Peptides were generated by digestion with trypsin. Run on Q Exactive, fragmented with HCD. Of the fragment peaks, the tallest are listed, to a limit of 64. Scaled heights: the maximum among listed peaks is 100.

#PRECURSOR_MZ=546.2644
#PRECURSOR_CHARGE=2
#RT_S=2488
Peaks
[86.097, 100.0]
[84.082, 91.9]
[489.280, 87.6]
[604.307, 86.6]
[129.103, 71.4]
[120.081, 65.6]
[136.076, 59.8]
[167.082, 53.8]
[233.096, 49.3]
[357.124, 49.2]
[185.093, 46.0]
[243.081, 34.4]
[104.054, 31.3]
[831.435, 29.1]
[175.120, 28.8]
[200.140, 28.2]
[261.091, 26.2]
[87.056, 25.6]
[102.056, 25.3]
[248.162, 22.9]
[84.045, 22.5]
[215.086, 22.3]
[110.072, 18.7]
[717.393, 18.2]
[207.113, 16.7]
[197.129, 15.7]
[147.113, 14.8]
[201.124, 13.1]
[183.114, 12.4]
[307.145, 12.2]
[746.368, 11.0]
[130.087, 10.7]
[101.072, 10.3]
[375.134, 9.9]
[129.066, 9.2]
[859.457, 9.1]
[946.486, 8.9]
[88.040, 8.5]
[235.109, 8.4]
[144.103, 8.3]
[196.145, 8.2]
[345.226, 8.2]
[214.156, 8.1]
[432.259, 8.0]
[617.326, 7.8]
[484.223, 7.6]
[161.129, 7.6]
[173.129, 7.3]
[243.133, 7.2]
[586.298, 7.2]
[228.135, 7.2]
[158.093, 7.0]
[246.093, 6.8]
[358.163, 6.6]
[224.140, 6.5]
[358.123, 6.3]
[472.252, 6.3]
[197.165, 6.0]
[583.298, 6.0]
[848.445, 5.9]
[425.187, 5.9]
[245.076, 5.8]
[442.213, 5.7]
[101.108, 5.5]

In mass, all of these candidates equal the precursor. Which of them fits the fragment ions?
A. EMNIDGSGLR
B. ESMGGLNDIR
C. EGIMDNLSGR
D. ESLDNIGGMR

Candidate A, EMNIDGSGLR. Totals of matched b and y ions: 9 for A, 1 for B, 2 for C and 1 for D.

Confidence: 0.99
Fragment ions: imm. E-H2O 84.05, imm. L/I 86.10, imm. N 87.06, imm. D 88.04, a1 102.06, imm. M 104.05, y1-NH3 158.09, y1 175.12, internal NI-CO 200.14, internal NI 228.14, a2 233.10, b2-H2O 243.08, internal MN 246.09, b2 261.09, y3 345.23, b3-H2O 357.12, b3 375.13, y4 432.26, y5-NH3 472.25, y5 489.28, y6-H2O 586.30, y6 604.31, y7 717.39, y8 831.44